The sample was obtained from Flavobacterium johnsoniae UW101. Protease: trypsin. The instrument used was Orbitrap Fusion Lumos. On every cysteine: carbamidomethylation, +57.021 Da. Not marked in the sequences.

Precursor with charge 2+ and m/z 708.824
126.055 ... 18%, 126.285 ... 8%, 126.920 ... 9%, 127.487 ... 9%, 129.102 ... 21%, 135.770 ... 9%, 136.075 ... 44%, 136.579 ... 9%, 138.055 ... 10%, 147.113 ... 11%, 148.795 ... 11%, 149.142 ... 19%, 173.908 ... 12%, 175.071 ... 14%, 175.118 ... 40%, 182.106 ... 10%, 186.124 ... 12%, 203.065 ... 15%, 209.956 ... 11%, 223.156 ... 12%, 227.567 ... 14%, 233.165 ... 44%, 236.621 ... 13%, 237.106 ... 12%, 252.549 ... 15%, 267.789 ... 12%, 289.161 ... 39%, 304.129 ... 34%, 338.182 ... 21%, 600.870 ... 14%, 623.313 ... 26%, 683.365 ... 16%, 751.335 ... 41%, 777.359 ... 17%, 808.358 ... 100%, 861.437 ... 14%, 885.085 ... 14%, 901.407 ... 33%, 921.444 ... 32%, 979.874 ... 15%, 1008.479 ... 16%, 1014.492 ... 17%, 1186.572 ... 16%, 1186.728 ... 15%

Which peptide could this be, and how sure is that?
SSFSSIGPSYDNR (99%)

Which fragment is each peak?
808.358: y7, 136.075: immonium Y, 751.335: y6, 175.118: y1, 289.161: y2, 304.129: b3-H2O, 921.444: y8, 1008.479: y9, 175.071: b2

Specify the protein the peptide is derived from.
Peptidase S8 and S53, subtilisin, kexin, sedolisin (Fjoh_2389, A5FHB0), residues 356 to 368.

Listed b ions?
b2.